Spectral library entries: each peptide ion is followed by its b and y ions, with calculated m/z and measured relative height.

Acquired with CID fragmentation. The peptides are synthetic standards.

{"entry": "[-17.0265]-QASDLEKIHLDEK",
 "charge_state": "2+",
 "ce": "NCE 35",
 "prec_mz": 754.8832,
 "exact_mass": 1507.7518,
 "mz": [1362.654, 1233.611, 1124.631, 1118.584, 1011.547, 1005.500, 882.504, 868.441, 681.830, 663.849, 641.325, 627.262, 620.333, 617.309, 562.819, 559.796, 506.277, 504.266, 503.254, 498.219, 441.756, 391.182, 385.135, 276.155, 270.108],
 "rel_int": [140, 1000, 50, 260, 250, 330, 480, 410, 340, 60, 680, 160, 50, 360, 560, 30, 20, 270, 90, 210, 40, 180, 370, 300, 40],
 "assignment": ["b12", "b11", "y9", "b10", "y8", "b9", "y7", "b8", "b12 2+", "y11 2+", "y5", "b6", "y10 2+", "b11 2+", "y9 2+", "b10 2+", "y8 2+", "y4", "b9 2+", "b5", "y7 2+", "y3", "b4", "y2", "b3"]}

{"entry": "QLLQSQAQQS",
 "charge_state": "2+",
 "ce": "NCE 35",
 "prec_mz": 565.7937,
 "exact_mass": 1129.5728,
 "mz": [897.479, 889.437, 776.353, 769.420, 698.383, 648.295, 570.325, 483.293, 433.204, 362.167, 355.234, 242.150, 234.108],
 "rel_int": [867, 67, 300, 533, 1000, 766, 67, 867, 700, 267, 300, 167, 400],
 "assignment": ["b8", "y8", "y7", "b7", "b6", "y6", "b5", "b4", "y4", "y3", "b3", "b2", "y2"]}

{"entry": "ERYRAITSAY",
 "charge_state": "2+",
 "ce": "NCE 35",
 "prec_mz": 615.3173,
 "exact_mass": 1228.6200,
 "mz": [944.484, 781.420, 605.315, 550.796, 524.780, 489.262, 449.214, 445.746, 441.198, 395.222, 340.150, 338.680, 286.151, 253.118, 182.081],
 "rel_int": [110, 20, 10, 1000, 310, 60, 30, 50, 30, 30, 20, 20, 50, 60, 40],
 "assignment": ["y8", "y7", "b4", "y9 2+", "b9 2+", "b8 2+", "b3", "b7 2+", "y4", "b6 2+", "y3", "b5 2+", "b2", "y2", "y1"]}